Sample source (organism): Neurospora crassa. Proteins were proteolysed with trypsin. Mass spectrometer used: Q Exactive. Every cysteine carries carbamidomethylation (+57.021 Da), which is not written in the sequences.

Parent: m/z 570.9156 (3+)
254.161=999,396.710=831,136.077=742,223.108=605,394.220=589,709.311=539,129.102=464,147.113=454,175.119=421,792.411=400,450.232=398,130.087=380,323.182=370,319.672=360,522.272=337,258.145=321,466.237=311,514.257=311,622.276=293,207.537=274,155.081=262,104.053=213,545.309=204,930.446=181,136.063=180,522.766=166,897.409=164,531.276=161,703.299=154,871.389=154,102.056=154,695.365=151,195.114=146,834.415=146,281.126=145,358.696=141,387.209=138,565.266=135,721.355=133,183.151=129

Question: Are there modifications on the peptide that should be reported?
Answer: Affirmative: phosphorylation on T4.

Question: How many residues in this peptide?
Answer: A total of 17 residues.

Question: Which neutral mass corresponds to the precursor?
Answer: M = (m/z − 1.00728) × 3 = 1709.725 Da.

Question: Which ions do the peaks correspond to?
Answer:
y1	175.119
y4	450.232
y5	565.266
y6	622.276
y7	709.311
b2	254.161
b9	871.389
b4-H3PO4	394.220
b7-H3PO4++	323.182
b8-H3PO4++	358.696
b9-H3PO4++	387.209
M immonium	104.053

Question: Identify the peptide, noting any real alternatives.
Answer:
1) RPGT(+79.97)PPGAGMSGDTSSR, 99%

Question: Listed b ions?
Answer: b2 and b9.

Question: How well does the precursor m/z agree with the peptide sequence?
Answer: The deviation from the calculated m/z of 570.9137 is +3.3 ppm.

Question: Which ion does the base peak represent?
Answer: The annotation at m/z 254.161 is b2, which stands for the first 2 residues (RP), charge 1+.

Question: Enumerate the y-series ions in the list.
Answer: y1, y4, y5, y6 and y7.